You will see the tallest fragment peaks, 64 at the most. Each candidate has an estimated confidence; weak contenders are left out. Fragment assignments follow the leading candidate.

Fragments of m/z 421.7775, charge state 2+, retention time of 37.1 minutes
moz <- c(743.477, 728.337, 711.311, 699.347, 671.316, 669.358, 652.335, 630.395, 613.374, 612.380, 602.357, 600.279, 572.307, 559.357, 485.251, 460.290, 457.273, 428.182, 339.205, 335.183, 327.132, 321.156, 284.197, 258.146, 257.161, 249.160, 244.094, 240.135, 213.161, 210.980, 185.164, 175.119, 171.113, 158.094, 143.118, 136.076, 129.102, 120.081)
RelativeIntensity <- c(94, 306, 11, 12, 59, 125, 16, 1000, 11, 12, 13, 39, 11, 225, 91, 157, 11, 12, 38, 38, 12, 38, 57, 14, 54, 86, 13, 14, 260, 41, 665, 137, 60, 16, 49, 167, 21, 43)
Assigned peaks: 175.119 y1, 460.290 y4, 559.357 y5, 630.395 y6, 743.477 y7, 213.161 b2, 284.197 b3, 158.094 y1-17, 257.161 y2-17, 612.380 y6-18, 613.374 y6-17, 185.164 a2, 240.135 AVS-18 internal, 258.146 AVS internal
Matches:
* VIAVSVVR, 99%
Modified residues: none | Mass error: +2.3 ppm | Share of listed intensity explained: 67% | Protein: Bcr/CflA family efflux transporter (BruAb1_0846, Q57DS2)
Further peaks fit a co-eluting peptide: IGADFYR (2+), giving 171.113 b2, 485.251 y3, 600.279 y4, 671.316 y5, 728.337 y6

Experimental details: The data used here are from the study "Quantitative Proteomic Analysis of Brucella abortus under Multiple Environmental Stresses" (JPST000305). The analysed material came from Brucella abortus. Conditions of this sample: strain: 104-M; material: cells. Proteins were subjected to digestion with trypsin. The mass spectrometer was Q Exactive.